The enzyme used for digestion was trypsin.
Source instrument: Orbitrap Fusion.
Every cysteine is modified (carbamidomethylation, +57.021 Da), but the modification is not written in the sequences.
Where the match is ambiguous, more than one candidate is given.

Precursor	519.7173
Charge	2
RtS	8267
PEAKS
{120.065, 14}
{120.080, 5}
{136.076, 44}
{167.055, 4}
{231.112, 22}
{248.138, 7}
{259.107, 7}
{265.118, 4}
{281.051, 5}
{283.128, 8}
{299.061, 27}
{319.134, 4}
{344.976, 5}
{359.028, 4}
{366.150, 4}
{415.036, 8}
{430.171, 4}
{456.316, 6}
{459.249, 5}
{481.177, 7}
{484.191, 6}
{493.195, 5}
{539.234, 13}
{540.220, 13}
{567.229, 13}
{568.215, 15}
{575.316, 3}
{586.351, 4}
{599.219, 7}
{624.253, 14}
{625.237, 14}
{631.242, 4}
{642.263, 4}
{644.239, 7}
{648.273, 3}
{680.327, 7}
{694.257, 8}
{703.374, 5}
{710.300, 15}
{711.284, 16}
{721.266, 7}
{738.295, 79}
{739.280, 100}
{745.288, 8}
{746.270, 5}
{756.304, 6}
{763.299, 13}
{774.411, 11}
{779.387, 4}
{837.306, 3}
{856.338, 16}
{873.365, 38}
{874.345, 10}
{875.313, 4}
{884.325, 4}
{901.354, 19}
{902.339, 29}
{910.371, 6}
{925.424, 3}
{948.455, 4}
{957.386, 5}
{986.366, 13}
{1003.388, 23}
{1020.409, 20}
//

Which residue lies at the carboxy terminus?
Threonine [T].

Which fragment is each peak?
120.065 y(1) +T; 283.128 y(2) +Y; 648.273 y(6); 763.299 y(7) +D; 910.371 y(8) +F; 642.263 b(6); 756.304 b(7) +N; 265.118 y(2)-H2O; 631.242 y(6)-NH3; 745.288 y(7)-H2O; 746.270 y(7)-NH3; 259.107 b(2)-NH3; 430.171 b(4)-H2O; 567.229 b(5)-H2O; 568.215 b(5)-NH3; 624.253 b(6)-H2O; 625.237 b(6)-NH3; 738.295 b(7)-H2O; 739.280 b(7)-NH3; 901.354 b(8)-H2O; 902.339 b(8)-NH3; 248.138 a(2); 366.150 GHGN internal; 120.080 immonium F; 136.076 immonium Y

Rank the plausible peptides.
* QFDGHGNYT: 0.99

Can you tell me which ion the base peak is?
The peak at m/z 739.280 is the ion b(7)-NH3, which here means the first 7 residues (QFDGHGN), charge 1+ after loss of ammonia.

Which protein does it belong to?
Large ribosomal subunit protein uL5 (rplE, A0A6N2SAU1), residues 122 to 130.